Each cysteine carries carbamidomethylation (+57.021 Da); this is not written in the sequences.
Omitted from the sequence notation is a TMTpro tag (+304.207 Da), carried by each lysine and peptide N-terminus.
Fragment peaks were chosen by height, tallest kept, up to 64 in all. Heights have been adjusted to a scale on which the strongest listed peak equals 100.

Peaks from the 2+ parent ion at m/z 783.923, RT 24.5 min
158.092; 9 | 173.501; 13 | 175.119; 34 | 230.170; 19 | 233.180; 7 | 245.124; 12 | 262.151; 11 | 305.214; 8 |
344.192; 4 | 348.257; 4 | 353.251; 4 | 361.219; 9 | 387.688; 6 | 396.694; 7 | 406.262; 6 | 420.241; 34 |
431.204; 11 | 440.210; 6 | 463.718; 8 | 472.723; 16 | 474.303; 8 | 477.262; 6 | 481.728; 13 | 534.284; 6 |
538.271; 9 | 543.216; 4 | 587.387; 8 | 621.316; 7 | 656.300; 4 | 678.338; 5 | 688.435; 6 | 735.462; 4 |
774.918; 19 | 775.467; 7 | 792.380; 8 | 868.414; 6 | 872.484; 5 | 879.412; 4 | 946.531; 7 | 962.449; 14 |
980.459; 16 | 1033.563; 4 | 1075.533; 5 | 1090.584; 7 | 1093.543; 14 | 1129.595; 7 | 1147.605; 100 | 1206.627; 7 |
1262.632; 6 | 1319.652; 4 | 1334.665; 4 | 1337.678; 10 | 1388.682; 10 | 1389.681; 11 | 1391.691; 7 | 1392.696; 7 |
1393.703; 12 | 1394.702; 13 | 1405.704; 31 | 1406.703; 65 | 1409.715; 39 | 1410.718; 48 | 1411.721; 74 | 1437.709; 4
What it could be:
- DGGSGNSTIIVSR	high
Modified residues: only the fixed ones
Elemental formula: C58[13C]7H112N18[15N]2O24
Calculated monoisotopic mass: 1565.8334 Da
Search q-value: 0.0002
Neutral mass: 1565.831 Da
Order not fixed by the main ion series: none
Matched peaks: 158.09 (y1-NH3), 175.12 (y1), 245.12 (y2-NH3), 262.15 (y2), 305.21 (whole tag), 344.19 (y3-NH3), 361.22 (y3), 420.24 (b1), 474.30 (y4), 477.26 (b2), 534.28 (b3), 587.39 (y5), 621.32 (b4), 678.34 (b5), 688.44 (y6), 774.92 (parent-H2O²⁺), 775.47 (y7), 792.38 (b6), 872.48 (y8-NH3), 879.41 (b7), 946.53 (y9), 962.45 (b8-H2O), 980.46 (b8), 1033.56 (y10), 1075.53 (b9-H2O), 1090.58 (y11), 1093.54 (b9), 1129.60 (y12-H2O), 1147.61 (y12), 1206.63 (b10)

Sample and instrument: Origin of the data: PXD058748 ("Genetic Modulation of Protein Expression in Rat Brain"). Material from Rattus norvegicus was analysed. Enzyme: trypsin. Peptides were fragmented with HCD and the spectra were recorded on Orbitrap Fusion.